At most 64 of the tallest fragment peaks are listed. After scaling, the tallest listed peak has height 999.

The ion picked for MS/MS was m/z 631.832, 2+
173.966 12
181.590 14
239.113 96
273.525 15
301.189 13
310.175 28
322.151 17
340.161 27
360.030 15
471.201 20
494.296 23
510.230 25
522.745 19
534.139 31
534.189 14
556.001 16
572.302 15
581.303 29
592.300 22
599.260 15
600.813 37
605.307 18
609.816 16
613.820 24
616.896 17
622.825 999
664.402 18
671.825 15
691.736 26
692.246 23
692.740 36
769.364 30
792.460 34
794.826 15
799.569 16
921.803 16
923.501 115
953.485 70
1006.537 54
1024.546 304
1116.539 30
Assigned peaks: b(2) at 239.113, y(2) at 310.175, b(3)-H2O at 322.151, b(3) at 340.161, b(4) at 471.201, y(4) at 494.296, y(10)-H2O^2 at 572.302, y(10)^2 at 581.303, b(5) at 599.260, prec-H2O^2 at 622.825, y(6) at 664.402, b(7) at 769.364, y(7) at 792.460, y(8) at 923.501, b(9) at 953.485, y(9)-H2O at 1006.537, y(9) at 1024.546, b(10) at 1116.539
Peptide matches:
* THTMQAVAIYK: secure
Elemental formula: C56H91N15O16S; Calculated monoisotopic mass: 1261.6489 Da; Intensity explained: 81%; Bond coverage: 8 of 10; Protein match: Large ribosomal subunit protein eL42 (rpl44e, A0A060HUA7); Stretches of unproven order: A6-V7, A8-I9

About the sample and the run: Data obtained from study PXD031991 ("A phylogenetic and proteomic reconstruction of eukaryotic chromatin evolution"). The sample: organism: Acanthamoeba castellanii; extract: acid-extracted histones. The sample was digested using trypsin. Spectra were acquired by CID fragmentation; the instrument was Orbitrap Fusion Lumos.